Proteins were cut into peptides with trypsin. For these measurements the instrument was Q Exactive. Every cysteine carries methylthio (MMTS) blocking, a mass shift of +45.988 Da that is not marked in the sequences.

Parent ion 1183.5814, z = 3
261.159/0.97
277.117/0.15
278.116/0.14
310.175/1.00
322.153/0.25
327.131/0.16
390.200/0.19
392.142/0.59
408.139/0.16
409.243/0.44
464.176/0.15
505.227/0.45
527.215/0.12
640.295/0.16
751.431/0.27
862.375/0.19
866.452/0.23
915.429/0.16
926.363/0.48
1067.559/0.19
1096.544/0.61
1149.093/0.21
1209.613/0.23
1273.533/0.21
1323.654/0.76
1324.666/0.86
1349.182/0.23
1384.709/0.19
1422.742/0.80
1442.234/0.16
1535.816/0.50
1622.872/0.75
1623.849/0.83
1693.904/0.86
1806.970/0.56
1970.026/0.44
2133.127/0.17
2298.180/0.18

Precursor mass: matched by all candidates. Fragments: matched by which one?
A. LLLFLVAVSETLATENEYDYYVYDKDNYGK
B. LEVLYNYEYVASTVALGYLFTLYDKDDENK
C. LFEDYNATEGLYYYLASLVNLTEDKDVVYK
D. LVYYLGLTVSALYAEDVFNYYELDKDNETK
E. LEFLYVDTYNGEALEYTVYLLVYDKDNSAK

C. Per candidate, the matched b and y ions number 0 for A, 4 for B, 17 for C, 0 for D and 1 for E.

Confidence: 99%
Labelled peaks: 261.159 -> b2, 277.117 -> int(FE), 310.175 -> y2, 327.131 -> int(YY), 390.200 -> b3, 392.142 -> int(FED), 408.139 -> int(EDY), 409.243 -> y3, 464.176 -> int(DYNA), 505.227 -> b4, 751.431 -> y6, 866.452 -> y7, 1096.544 -> y9, 1209.613 -> y10, 1323.654 -> y11, 1324.666 -> y11+i, 1422.742 -> y12, 1535.816 -> y13, 1622.872 -> y14, 1693.904 -> y15, 1806.970 -> y16, 1970.026 -> y17, 2133.127 -> y18